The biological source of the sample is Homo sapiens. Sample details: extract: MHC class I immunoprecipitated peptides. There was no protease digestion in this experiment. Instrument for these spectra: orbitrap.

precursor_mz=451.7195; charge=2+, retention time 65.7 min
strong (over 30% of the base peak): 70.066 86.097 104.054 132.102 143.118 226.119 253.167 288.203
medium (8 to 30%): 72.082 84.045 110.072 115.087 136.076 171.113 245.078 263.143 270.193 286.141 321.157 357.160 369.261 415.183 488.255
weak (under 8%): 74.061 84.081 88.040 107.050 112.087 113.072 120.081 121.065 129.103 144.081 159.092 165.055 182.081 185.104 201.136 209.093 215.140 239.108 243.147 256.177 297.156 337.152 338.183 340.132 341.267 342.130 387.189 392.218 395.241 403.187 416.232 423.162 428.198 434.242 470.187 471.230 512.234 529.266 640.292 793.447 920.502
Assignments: 132.102 -> y1 | 263.143 -> y2 | 488.255 -> y4 | 171.113 -> b2 | 286.141 -> b3 | 415.183 -> b4 | 512.234 -> b5 | 640.292 -> b6 | 471.230 -> y4-NH3 | 143.118 -> a2 | 387.189 -> a4 | 226.119 -> internal-PQ | 245.078 -> internal-DE | 342.130 -> internal-DEP | 357.160 -> internal-PQM | 470.187 -> internal-DEPQ | 70.066 -> imm(P) | 72.082 -> imm(V) | 84.045 -> imm(E-H2O) | 86.097 -> imm(L/I) | 88.040 -> imm(D) | 104.054 -> imm(M)
Call: AVDEPQML
Assignment confidence: 0.99
Modified residues: none
Elemental formula: C38H63N9O14S
Theoretical neutral mass: 901.4215 Da
Mass error: +3.2 ppm
Explained intensity: 54%
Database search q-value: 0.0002
Protein's organism: Homo sapiens
Precursor neutral mass: 901.424 Da
Residues the ladder does not order: A1-V2